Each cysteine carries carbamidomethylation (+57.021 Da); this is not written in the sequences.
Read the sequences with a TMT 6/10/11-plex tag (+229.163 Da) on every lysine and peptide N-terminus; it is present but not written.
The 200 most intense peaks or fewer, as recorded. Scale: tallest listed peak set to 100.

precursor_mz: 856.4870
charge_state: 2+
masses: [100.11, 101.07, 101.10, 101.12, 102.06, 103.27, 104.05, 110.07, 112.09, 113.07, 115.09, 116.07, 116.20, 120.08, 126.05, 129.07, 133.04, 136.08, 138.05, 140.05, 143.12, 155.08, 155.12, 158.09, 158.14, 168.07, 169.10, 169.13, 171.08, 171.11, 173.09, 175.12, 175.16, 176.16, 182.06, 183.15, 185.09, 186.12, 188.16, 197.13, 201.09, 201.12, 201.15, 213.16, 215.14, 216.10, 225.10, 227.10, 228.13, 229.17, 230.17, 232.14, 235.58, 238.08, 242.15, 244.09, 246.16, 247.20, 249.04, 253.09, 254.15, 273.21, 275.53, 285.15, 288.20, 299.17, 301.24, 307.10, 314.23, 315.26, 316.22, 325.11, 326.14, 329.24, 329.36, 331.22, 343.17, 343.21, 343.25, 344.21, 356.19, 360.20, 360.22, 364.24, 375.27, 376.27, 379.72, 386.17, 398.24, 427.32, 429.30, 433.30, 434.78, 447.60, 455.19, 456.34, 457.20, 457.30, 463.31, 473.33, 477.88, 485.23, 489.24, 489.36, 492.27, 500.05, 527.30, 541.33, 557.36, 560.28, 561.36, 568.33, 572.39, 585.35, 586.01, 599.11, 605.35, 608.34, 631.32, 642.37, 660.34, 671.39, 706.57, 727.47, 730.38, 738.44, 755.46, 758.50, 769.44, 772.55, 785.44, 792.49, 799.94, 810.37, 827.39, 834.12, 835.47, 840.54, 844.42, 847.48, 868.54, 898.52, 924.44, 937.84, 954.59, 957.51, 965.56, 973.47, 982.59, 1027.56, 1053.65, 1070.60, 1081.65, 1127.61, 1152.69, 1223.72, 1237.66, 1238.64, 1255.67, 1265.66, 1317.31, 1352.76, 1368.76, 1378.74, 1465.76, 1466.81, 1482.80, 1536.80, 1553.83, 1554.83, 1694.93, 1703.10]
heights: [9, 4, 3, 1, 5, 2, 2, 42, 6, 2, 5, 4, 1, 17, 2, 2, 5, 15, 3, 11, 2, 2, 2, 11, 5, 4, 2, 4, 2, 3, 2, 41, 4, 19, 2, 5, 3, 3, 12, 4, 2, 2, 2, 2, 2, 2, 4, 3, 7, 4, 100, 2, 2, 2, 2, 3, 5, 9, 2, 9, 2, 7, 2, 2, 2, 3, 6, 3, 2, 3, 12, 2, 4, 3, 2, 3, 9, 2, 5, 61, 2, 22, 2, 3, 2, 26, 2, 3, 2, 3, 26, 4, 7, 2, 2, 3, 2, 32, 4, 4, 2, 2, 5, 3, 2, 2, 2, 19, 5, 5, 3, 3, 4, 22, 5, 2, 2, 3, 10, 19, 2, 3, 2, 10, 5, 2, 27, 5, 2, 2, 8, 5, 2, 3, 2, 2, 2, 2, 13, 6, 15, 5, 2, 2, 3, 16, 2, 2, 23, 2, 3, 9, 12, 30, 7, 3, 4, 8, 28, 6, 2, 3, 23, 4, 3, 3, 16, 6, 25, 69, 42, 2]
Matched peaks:
mz,ion
175.12,y1
246.16,y2
360.20,y3
489.24,y4
560.28,y5
631.32,y6
730.38,y7
844.42,y8
957.51,y9
1070.60,y10
1127.61,y11
1255.67,y12
1368.76,y13
344.21,b1
457.30,b2
585.35,b3
642.37,b4
755.46,b5
868.54,b6
982.59,b7
1081.65,b8
1152.69,b9
1223.72,b10
1352.76,b11
1466.81,b12
158.09,y1-NH3
343.17,y3-NH3
827.39,y8-NH3
1237.66,y12-H2O
1238.64,y12-NH3
568.33,b3-NH3
738.44,b5-NH3
965.56,b7-NH3
316.22,a1
429.30,a2
557.36,a3
727.47,a5
840.54,a6
954.59,a7
1053.65,a8
847.48,precursor-H2O 2+
143.12,internal-GL-CO
171.11,internal-GL
173.09,internal-AE-CO
201.09,internal-AE
216.10,internal-EN-CO
228.13,internal-LN
242.15,internal-IQ
244.09,internal-EN
285.15,internal-NVA
299.17,internal-IQG
356.19,internal-NVAA
386.17,internal-AAEN
398.24,internal-GLLN
101.07,imm Q
102.06,imm E
112.09,imm R-NH3
230.17,tag ion
Call: NIQGLLNVAAENAR, probability 0.99
Theoretical neutral mass: 1710.9580 Da | Error: +0.9 ppm | Intensity explained: 53% | Cleavages seen: 13 of 13 | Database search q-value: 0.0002 | Precursor neutral mass: 1710.959 Da | Order not shown by the fragments: none

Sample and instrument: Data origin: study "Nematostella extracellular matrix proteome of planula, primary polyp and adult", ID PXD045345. The biological material was derived from Nematostella vectensis. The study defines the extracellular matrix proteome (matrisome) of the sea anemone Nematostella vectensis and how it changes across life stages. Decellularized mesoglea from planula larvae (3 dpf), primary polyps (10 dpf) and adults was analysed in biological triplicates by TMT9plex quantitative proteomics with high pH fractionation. Sample conditions: material: decellularized mesoglea (extracellular matrix). Proteins were proteolysed with trypsin. The mass spectrometer was Q Exactive.